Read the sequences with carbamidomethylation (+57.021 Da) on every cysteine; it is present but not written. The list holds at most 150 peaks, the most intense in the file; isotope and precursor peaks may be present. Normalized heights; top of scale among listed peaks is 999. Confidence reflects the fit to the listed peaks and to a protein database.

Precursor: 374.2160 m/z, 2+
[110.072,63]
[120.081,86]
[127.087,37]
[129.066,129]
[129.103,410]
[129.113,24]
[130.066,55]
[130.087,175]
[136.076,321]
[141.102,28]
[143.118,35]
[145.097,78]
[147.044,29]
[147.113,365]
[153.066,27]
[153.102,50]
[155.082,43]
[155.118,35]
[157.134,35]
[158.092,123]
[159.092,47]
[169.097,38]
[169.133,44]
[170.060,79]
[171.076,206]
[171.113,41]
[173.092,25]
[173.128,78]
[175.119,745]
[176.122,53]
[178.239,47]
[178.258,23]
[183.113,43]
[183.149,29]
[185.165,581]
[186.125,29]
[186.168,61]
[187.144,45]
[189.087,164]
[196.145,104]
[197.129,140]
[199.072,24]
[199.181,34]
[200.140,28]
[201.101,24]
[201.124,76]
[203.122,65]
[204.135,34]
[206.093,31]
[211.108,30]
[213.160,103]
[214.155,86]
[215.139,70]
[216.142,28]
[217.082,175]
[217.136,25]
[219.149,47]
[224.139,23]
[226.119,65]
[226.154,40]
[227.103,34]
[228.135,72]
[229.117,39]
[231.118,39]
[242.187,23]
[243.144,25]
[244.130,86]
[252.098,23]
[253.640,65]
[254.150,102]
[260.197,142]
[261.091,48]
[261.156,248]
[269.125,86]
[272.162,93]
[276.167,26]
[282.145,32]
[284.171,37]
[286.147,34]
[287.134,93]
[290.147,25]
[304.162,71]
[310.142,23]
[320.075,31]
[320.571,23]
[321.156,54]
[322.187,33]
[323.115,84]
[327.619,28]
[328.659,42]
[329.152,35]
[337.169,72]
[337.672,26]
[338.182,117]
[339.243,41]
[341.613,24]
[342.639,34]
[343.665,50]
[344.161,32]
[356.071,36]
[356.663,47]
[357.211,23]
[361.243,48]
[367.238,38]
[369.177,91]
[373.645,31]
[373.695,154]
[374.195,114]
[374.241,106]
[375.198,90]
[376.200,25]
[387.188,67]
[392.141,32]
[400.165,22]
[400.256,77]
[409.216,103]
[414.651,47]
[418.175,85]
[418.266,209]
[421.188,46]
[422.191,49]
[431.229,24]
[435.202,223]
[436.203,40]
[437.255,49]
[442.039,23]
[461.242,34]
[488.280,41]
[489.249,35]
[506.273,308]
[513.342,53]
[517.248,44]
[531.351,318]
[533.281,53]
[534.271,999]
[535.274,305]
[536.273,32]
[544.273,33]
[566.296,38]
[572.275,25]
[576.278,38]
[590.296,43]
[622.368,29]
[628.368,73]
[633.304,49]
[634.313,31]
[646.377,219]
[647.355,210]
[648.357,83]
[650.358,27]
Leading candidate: TDLGTIK
Confidence in the match: 99%
Alternative assignments: n/a
PTMs: none
Elemental formula: C32H58N8O12
Monoisotopic mass: 746.4174 Da
Matched intensity: 22%
Bond coverage: 6 of 6
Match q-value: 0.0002
Observed mass: 746.417 Da
Fragment assignments:
147.113  y_1
260.197  y_2
361.243  y_3
418.266  y_4
531.351  y_5
646.377  y_6
217.082  b_2
387.188  b_4
129.103  y_1-H2O
130.087  y_1-NH3
242.187  y_2-H2O
400.256  y_4-H2O
201.124  y_4-NH3 2+
513.342  y_5-H2O
628.368  y_6-H2O
199.072  b_2-H2O
369.177  b_4-H2O
189.087  a_2
254.150  internal LGT-H2O
272.162  internal LGT

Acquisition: The specimen is from Moorella thermoacetica ATCC 39073. Recorded for this sample: strain: ATCC 39073. The protease here was trypsin. Instrument = Orbitrap Fusion Lumos; fragmentation = HCD.